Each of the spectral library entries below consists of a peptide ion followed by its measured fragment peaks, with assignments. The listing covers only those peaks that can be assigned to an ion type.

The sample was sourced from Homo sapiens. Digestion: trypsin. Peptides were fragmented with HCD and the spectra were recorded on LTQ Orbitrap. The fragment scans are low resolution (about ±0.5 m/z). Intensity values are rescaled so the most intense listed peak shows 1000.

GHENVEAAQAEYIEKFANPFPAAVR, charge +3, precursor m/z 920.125
324.13/236 = b3
369.15/155 = b7(2+)
438.15/236 = b4
509.25/151 = a5
513.31/357 = y5
537.25/202 = b5
757.43/916 = y7
758.35/281 = y7 13C
791.35/203 = b8-17
808.43/815 = b8
809.39/268 = b8 13C
812.87/325 = y22(3+)
871.50/425 = y8
872.54/137 = y8 13C
942.54/718 = y9
943.50/233 = y9 13C
1007.36/162 = b10
1089.62/1000 = y10
1090.58/284 = y10 13C
1108.55/171 = a11
1136.52/141 = b11
1217.67/403 = y11
1218.68/258 = y11 13C
1346.72/395 = y12
1347.68/330 = y12 13C
1459.82/229 = y13
1460.79/147 = y13 13C
1822.90/180 = y16
ID confidence: very strong

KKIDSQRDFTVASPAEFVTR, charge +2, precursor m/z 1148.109
239.13/60 = b2-18
257.13/61 = b2
259.12/97 = y2-17
276.18/93 = y2
370.23/99 = b3
485.28/121 = b4
522.31/249 = y4
523.31/101 = y4 13C
544.32/52 = a5
798.47/49 = y14(2+)
802.46/67 = y7-17
819.43/151 = y7
820.49/88 = y7 13C
856.50/82 = b7
857.45/54 = b7 13C
887.42/118 = b16(2+)
889.38/76 = y8-17
905.96/771 = y16(2+)
906.49/1000 = y8
954.46/52 = b8-17
960.98/89 = b17(2+)
963.44/88 = y17(2+)
971.55/196 = b8
977.53/159 = y9
978.58/78 = y9 13C
1020.13/88 = y18(2+)
1076.59/110 = y10
1118.57/130 = b9
1139.59/785 = parent-18(2+)
1140.09/834 = parent-17(2+)
1177.65/100 = y11
1178.53/62 = y11 13C
1318.72/71 = b11
1324.70/360 = y12
1325.70/271 = y12 13C
1389.82/57 = b12
1421.67/61 = y13-18
1422.69/64 = y13-17
1439.73/198 = y13
1440.75/104 = y13 13C
1458.71/79 = b13-18
1459.55/72 = b13-18 13C
1476.69/94 = b13
1773.87/83 = b16
1793.93/59 = y16-17
1992.04/54 = a18
ID confidence: very strong

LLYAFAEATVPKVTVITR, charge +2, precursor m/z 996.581
227.14/353 = b2
389.19/135 = y3
390.21/267 = b3
433.22/95 = a4
461.23/123 = b4
816.47/99 = y7
879.52/119 = b8
896.51/110 = y8-17
913.62/1000 = y8
914.58/595 = y8 13C
1012.62/223 = y9
1013.60/164 = y9 13C
1113.71/391 = y10
1114.71/246 = y10 13C
1184.67/458 = y11
1185.73/399 = y11 13C
1296.77/123 = y12-17
1313.78/400 = y12
1314.78/302 = y12 13C
1384.82/442 = y13
1385.82/316 = y13 13C
1531.91/396 = y14
1532.89/300 = y14 13C
1602.91/188 = y15
ID confidence: very strong

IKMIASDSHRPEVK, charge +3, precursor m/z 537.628
242.14/349 = b2
246.16/455 = y2
356.15/198 = b3-17
373.21/317 = b3
426.79/165 = y7(2+)
472.21/264 = y4
527.76/192 = y9(2+)
563.26/769 = y10(2+)
619.78/674 = y11(2+)
628.38/268 = y5
683.33/599 = b12(2+)
685.82/975 = y12(2+)
765.52/240 = y6
852.48/594 = y7
1054.54/346 = y9
1055.50/273 = y9 13C
1125.55/1000 = y10
1126.57/532 = y10 13C
ID confidence: very strong